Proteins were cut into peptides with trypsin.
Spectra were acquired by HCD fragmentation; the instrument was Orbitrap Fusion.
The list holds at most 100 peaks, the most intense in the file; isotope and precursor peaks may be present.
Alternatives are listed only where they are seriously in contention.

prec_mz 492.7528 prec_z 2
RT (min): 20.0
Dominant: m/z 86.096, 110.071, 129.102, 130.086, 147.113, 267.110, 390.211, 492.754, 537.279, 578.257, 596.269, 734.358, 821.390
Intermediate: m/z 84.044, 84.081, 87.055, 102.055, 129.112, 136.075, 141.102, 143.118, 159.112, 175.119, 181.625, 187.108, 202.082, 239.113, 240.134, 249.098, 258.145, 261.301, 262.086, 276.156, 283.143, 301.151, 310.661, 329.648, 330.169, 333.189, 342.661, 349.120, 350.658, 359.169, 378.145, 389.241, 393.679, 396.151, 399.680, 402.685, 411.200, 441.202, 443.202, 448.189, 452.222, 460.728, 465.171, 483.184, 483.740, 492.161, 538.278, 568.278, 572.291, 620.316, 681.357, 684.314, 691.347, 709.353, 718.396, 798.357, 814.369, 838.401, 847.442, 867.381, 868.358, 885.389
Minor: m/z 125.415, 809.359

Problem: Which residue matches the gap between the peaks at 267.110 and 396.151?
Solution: Observed difference: 129.041. Matching residue: glutamate (E). Residue mass: 129.043.

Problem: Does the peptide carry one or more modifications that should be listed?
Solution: No, there is none to report.

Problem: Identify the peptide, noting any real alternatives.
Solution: HEESILEK, probability 99%

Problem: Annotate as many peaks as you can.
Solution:
| m/z | ion |
|---|---|
| 492.754 | prec²⁺ |
| 110.071 | H immonium |
| 147.113 | y1 |
| 267.110 | b2 |
| 596.269 | b5 |
| 86.096 | L/I immonium |
| 130.086 | y1-NH3 |
| 578.257 | b5-H2O |
| 129.102 | y1-H2O |
| 258.145 | y2-H2O |
| 709.353 | b6 |
| 84.081 | K-NH3 immonium |
| 483.184 | b4 |
| 276.156 | y2 |
| 847.442 | y7 |
| 239.113 | a2 |
| 568.278 | a5 |
| 102.055 | E immonium |
| 389.241 | y3 |
| 396.151 | b3 |
| 718.396 | y6 |
| 249.098 | b2-H2O |
| 465.171 | b4-H2O |
| 838.401 | b7 |
| 378.145 | b3-H2O |
| 681.357 | a6 |
| 691.347 | b6-H2O |
| 84.044 | E-H2O immonium |
| 330.169 | internal ESI |

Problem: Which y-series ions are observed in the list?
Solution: y1, y2, y3, y6 and y7.

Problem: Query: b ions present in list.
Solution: b2, b3, b4, b5, b6 and b7.